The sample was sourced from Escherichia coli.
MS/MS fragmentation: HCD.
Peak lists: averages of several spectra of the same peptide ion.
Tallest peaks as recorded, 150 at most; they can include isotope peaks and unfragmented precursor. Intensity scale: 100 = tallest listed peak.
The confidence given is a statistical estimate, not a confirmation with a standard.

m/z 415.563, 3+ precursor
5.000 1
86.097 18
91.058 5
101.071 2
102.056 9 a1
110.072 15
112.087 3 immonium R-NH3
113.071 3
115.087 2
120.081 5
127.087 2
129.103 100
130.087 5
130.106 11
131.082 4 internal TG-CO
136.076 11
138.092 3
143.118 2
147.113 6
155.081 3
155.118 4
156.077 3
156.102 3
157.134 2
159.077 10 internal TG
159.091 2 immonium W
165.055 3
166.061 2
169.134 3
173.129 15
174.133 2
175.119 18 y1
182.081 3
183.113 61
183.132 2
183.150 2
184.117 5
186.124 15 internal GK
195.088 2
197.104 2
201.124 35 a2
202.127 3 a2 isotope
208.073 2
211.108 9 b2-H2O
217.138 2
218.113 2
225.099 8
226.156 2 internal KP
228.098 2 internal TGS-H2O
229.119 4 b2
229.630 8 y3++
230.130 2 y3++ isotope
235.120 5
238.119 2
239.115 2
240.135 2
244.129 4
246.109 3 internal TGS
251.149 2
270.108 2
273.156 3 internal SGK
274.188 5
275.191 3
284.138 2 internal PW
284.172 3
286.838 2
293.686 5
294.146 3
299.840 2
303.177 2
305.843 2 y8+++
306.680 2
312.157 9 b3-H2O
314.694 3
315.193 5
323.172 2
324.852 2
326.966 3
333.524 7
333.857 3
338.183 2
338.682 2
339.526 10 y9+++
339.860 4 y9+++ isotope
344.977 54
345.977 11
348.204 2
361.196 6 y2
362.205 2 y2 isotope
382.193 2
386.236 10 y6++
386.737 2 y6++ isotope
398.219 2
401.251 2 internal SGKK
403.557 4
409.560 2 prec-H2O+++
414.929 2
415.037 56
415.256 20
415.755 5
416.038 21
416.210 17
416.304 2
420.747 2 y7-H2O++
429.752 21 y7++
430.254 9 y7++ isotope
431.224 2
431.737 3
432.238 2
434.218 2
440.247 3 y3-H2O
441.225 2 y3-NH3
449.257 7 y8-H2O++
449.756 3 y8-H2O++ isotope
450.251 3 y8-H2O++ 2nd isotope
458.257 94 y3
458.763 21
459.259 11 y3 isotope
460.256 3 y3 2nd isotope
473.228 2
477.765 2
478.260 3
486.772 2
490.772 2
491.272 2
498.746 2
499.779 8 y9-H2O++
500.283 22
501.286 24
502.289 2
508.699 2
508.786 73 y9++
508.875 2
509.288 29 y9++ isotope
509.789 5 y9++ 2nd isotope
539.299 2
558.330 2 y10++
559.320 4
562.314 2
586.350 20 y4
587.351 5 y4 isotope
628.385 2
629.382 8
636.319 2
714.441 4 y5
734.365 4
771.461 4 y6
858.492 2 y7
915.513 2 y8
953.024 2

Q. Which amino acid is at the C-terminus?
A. Arginine, symbol R.

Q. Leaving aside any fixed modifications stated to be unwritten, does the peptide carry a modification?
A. No, none.

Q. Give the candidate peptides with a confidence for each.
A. EVTGSGKKPWR, 0.99